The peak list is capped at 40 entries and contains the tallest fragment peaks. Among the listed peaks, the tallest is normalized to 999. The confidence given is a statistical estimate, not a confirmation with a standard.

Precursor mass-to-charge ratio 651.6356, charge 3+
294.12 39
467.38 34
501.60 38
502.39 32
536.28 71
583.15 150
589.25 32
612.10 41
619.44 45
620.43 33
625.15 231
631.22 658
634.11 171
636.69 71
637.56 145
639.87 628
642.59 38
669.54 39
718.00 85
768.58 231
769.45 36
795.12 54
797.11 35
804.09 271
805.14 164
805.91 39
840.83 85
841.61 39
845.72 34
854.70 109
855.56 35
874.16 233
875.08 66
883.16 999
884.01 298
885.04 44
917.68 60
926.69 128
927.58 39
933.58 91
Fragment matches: 718.00 = y12²⁺, 768.58 = y13²⁺ +T, 804.09 = y14²⁺ +A, 883.16 = y16²⁺ +GT, 926.69 = y17²⁺ +S, 874.16 = y16-H2O²⁺, 854.70 = y15²⁺ or b16²⁺, 933.58 = y8 or b9
Ranking: {"TSGTATYNHSPWESTSVK": 0.90}
Mods: none | Calculated mass: 1951.8912 Da | Mass error: -3.2 ppm | Organism: Butyrivibrio fibrisolvens | Measured neutral mass: 1951.885 Da

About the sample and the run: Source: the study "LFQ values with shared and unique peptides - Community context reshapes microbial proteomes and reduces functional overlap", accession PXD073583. Sample conditions: medium: YCFA medium. The protease used was trypsin. Fragmentation was carried out by CID. Low-resolution MS/MS; allow 0.5 m/z on fragment masses.